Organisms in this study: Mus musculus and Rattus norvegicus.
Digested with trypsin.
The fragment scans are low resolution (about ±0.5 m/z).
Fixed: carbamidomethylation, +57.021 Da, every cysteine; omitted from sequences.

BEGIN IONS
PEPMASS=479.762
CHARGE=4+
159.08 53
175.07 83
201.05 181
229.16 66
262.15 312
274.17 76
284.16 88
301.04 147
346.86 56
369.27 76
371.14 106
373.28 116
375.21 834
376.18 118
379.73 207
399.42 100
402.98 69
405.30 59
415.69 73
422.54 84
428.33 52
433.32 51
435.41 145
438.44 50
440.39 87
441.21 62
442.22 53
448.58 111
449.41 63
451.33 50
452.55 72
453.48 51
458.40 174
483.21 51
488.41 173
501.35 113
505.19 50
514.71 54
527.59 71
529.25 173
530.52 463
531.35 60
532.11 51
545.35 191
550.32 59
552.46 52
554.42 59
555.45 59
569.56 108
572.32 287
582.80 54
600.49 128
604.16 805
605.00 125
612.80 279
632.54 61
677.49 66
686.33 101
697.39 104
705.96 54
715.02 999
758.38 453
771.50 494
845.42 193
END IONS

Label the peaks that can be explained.
175.07 [y1 +R] | 262.15 [y2 +S] | 375.21 [y3 +L] | 488.41 [y4 +L] | 545.35 [y5 +G] | 501.35 [y13(3+)] | 569.56 [b10(2+)] | 612.80 [b11(2+) +S] | 686.33 [b12(2+) +F] | 715.02 [b13(2+) +G] | 771.50 [b14(2+) +L] | 284.16 [b3-H2O] | 274.17 [a3] | 376.18 [y3 13C]

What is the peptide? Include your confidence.
LGMLKPHCTVSFGLLSR
ID confidence: 0.99

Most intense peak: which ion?
The identity of the m/z 715.02 peak is b13(2+): the first 13 residues (LGMLKPHCTVSFG), charge 2+.

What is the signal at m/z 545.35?
m/z 545.35 corresponds to y5, i.e. the last 5 residues (GLLSR), charge 1+.

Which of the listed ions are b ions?
b10, b11, b12, b13 and b14.